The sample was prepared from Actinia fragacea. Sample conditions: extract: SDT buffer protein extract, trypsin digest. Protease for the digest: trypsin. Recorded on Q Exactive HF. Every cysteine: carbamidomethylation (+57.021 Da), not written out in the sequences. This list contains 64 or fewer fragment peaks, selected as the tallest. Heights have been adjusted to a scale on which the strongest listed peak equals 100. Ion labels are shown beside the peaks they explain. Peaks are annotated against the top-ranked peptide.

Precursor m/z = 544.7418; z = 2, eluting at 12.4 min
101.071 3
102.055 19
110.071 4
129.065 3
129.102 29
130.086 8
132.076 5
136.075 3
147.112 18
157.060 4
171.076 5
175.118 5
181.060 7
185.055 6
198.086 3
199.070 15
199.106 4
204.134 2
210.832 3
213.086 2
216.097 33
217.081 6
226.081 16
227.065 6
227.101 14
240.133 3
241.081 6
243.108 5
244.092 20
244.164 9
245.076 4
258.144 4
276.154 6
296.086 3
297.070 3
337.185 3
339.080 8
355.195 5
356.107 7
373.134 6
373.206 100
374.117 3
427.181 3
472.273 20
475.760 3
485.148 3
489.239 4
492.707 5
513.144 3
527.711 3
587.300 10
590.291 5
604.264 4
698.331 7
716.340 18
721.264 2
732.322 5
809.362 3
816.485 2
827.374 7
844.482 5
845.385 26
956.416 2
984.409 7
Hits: unassigned
Measured neutral mass: 1087.469 Da